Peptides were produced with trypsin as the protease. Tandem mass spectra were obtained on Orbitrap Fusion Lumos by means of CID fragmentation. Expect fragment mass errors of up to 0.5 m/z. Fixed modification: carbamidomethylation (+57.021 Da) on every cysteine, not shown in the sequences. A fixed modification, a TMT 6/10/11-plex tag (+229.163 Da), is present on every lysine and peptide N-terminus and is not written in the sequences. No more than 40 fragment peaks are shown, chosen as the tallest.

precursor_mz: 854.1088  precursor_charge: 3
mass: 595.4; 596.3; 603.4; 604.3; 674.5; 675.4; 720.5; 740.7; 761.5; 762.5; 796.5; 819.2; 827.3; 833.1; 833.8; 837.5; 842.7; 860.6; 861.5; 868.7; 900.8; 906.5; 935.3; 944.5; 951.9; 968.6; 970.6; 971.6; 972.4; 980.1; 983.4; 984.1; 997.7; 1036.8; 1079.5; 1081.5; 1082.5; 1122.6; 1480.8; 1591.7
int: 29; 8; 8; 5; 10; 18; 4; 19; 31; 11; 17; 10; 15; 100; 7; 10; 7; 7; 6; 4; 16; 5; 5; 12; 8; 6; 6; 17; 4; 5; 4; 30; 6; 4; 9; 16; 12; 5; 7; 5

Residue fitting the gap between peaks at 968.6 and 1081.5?
The residue mass of leucine or isoleucine (L/I) is 113.1, which matches the gap of 112.9.

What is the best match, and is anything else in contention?
- YSDPM(ox)EIPANEAHVSANLK: 99%

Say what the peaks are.
603.4 is y3; 674.5 is y4; 761.5 is y5; 860.6 is y6; 997.7 is y7; 740.7 is y12++; 983.4 is y16++; 595.4 is b3; 968.6 is b6; 1081.5 is b7; 900.8 is b14++; 1036.8 is b17++; 970.6 is b16-H2O++; 596.3 is b3 isotope; 762.5 is y5 isotope; 1082.5 is b7 isotope